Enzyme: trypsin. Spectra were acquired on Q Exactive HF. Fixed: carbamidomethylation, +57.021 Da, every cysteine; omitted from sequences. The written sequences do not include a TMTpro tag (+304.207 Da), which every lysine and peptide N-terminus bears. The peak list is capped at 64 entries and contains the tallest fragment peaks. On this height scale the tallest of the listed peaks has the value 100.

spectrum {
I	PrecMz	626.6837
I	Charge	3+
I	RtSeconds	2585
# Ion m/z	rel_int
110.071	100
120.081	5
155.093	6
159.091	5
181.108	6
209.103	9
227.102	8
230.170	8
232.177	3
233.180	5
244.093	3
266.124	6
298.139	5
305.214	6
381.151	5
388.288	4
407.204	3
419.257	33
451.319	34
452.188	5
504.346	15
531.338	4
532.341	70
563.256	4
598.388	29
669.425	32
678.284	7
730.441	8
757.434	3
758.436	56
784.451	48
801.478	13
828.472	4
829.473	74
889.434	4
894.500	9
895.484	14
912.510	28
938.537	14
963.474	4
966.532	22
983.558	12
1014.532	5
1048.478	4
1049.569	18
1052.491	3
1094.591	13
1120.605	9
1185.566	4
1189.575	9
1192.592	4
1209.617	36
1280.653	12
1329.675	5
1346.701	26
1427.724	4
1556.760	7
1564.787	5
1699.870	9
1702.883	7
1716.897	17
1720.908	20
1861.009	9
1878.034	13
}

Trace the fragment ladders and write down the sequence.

The precursor, m/z 626.6837 with charge state 3+, has neutral mass 1877.029 Da.

y series, C-terminal end first, starting from the mass of water plus a proton (19.018):
y1 451.319: +432.301 = K(+304.21)
y2 598.388: +147.069 = F
y3 669.425: +71.037 = A
y4 784.451: +115.026 = D
y5 912.510: +128.059 = Q
y6 1049.569: +137.059 = H
y7 1120.605: +71.036 = A
y9 1346.701: +226.096 = a mass that would fit E + P
Gap from the last y ion to MH+: 531.34 = a mass that would fit A + R, or L/I + N, or Q + V, after taking off the terminal +304.21

With a proton (1.007) as the starting point, the b ladder from the N-terminus reads:
b1 419.257: +418.250 = N with the terminal +304.21
b2 532.341: +113.084 = L/I
b4 758.436: +226.095 = a mass that would fit E + P
b5 829.473: +71.037 = A
b6 966.532: +137.059 = H
b7 1094.591: +128.059 = Q
b8 1209.617: +115.026 = D
b9 1280.653: +71.036 = A
b10 1427.724: +147.071 = F
How far from the last b ion to MH+ minus water? 432.30 = K(+304.21)

Reading, N- to C-terminus: NL{226.095}AHQDAFK (unresolved stretches are given as masses). L stands for leucine or isoleucine, which have the same mass.

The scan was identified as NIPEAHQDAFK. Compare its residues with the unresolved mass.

Gap 226.095 -> PE (226.095)
Calculated mass 1877.029 Da; observed 1877.029 Da.

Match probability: 0.99
Fragment annotation:
451.32 y1
598.39 y2
669.43 y3
784.45 y4
912.51 y5
1049.57 y6
1120.61 y7
1346.70 y9
419.26 b1
532.34 b2
758.44 b4
829.47 b5
966.53 b6
1094.59 b7
1209.62 b8
1280.65 b9
1427.72 b10
894.50 y5-H2O
895.48 y5-NH3
1329.68 y9-NH3
1192.59 b8-NH3
504.35 a2
730.44 a4
801.48 a5
938.54 a6
1878.03 p
181.11 int AH-CO
209.10 int AH
227.10 int PE
244.09 int QD
266.12 int HQ
298.14 int PEA
381.15 int HQD
452.19 int AHQD
563.26 int PEAHQ
678.28 int PEAHQD
110.07 imm H
120.08 imm F
305.21 cleaved tag